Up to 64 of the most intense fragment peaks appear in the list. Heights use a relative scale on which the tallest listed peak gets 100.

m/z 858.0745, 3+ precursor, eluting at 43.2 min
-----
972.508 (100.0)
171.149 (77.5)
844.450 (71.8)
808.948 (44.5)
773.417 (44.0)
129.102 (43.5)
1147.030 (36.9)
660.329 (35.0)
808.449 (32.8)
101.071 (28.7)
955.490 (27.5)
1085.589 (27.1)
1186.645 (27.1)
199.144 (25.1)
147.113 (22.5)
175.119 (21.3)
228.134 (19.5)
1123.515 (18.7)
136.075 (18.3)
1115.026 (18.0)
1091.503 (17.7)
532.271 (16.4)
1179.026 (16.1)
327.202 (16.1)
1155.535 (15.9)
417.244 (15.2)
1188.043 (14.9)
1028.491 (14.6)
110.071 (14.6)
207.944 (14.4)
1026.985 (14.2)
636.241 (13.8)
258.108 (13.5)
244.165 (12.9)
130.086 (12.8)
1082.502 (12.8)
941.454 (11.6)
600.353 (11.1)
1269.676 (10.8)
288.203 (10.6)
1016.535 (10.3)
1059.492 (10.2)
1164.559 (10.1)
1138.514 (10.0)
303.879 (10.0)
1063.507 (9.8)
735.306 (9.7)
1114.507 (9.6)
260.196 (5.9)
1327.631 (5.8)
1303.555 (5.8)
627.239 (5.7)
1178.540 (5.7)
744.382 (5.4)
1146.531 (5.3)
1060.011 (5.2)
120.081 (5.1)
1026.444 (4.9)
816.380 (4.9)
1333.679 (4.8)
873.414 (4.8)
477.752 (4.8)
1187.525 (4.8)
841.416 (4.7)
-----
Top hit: VVQEENQHM[Oxidation]QM[Oxidation]TIQALQDELR (0.99)
Modifications: oxidation on M9 and oxidation on M11
Formula: C105H174N32O39S2
Error: -1.6 ppm
Explained intensity: 61%
Backbone bonds with an ion: 14 of 20
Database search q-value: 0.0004
Species: Homo sapiens
Residues whose order the peaks leave open: E4-Q7, H8-Q10
Annotation:
972.508 → y8
171.149 → a2
844.450 → y7
773.417 → y6
660.329 → y5
101.071 → imm. Q
955.490 → y8-NH3
1085.589 → y9
1186.645 → y10
199.144 → b2
175.119 → y1
228.134 → int. VQ
1123.515 → y18^2
1091.503 → y18-CH4SO^2
532.271 → y4
1179.026 → y19-NH3^2
327.202 → b3
1155.535 → y19-CH4SO^2
417.244 → y3
110.071 → imm. H
258.108 → int. QE
1269.676 → y11-CH4SO
288.203 → y2
735.306 → b12-H2O^2
1114.507 → y18-H2O^2
1178.540 → y19-H2O^2
1333.679 → y11
873.414 → y14^2
477.752 → y8-H2O^2
1187.525 → y19^2
841.416 → y14-CH4SO^2

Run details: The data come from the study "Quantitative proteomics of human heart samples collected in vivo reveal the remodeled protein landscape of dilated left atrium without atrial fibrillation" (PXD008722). Organism(s): Homo sapiens. Conditions of this sample: material: right atrium biopsy; clinical group: mitral valve regurgitation; fraction: 3. Cleaved with trypsin. The instrument was Q Exactive, and the fragmentation method was HCD.